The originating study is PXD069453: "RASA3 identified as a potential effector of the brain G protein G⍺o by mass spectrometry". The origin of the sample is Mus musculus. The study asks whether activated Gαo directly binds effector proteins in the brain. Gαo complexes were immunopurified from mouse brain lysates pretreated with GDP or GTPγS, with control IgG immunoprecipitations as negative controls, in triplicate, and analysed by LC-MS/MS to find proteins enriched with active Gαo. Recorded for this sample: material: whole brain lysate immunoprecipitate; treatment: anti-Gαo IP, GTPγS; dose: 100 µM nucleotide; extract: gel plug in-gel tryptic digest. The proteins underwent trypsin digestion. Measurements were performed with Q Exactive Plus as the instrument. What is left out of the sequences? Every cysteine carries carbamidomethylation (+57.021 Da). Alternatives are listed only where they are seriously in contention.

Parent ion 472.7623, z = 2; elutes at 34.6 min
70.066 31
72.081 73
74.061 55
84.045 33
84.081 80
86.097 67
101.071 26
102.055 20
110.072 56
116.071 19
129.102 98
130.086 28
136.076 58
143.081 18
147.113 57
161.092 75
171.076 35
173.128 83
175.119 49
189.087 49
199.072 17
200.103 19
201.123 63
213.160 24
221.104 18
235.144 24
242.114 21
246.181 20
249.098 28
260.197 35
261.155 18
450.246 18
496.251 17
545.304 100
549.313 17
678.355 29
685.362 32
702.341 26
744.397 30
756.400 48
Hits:
#1 SLAQPATTR | highly likely, 90%
Calculated mass: 943.5087 Da
Matched intensity: 33%
Protein's organism: Mus musculus
Order not shown by the fragments: S1-L2, A3-Q4, P5-T8
Fragment assignments:
imm(P)	70.07
imm(T)	74.06
imm(Q-NH3)	84.05
imm(L/I)	86.10
imm(Q)	101.07
a(2)	173.13
y(1)	175.12
b(2)	201.12
y(5)	545.30
y(7)	744.40